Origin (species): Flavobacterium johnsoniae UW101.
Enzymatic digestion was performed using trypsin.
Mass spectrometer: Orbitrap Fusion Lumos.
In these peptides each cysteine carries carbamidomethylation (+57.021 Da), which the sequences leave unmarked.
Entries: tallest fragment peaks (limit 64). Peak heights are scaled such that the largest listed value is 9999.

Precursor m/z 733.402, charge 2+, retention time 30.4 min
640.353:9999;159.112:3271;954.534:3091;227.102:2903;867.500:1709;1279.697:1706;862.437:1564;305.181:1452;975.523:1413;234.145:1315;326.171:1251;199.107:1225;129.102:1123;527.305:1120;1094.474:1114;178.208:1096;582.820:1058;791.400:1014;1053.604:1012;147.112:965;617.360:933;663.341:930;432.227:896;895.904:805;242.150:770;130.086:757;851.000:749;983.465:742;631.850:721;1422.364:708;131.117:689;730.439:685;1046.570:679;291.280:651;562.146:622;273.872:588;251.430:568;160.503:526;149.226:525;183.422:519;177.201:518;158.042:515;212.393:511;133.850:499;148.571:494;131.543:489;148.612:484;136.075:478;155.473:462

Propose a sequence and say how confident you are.
SVPEVSHIQAIASK (99%)

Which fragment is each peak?
- y1-18, 129.102
- y1-17, 130.086
- y1, 147.112
- a2, 159.112
- int(PE-28), 199.107
- int(PE), 227.102
- y2, 234.145
- int(IQ), 242.150
- y3, 305.181
- int(VPE), 326.171
- y10(2+), 527.305
- y11-18(2+), 582.820
- y6, 617.360
- y12(2+), 640.353
- int(PEVSHI), 663.341
- y7, 730.439
- y8, 867.500
- y9, 954.534
- y10, 1053.604
- y12, 1279.697